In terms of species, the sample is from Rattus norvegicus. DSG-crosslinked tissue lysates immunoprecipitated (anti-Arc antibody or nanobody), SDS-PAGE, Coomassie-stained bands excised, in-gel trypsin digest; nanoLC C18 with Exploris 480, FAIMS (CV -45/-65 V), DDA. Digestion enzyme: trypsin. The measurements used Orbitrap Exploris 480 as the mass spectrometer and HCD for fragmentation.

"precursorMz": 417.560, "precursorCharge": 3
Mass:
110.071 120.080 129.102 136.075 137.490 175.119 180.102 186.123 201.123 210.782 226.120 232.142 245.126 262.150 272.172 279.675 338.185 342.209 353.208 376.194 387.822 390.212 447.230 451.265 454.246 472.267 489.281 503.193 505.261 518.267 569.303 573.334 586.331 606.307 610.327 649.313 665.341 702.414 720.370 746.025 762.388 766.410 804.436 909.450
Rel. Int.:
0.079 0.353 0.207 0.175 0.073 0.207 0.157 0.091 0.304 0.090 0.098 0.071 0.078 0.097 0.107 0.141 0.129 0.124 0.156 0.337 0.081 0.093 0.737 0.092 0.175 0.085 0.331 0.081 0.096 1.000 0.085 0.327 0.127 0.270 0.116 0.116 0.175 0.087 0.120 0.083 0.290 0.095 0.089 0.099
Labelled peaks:
ion	m/z
y1	175.119
y2	262.150
y3	376.194
y4	447.230
y5	518.267
y6	665.341
y7	762.388
y8	909.450
b3	342.209
b4	489.281
b5	586.331
b7	804.436
y2-NH3	245.126
b5-NH3	569.303
a1	129.102
a2	186.123
Imm-F	120.080
Plausible peptides: {"(cam)-VGKFPFAANSR": "65%", "VGK(cam)FPFAANSR": "10%"}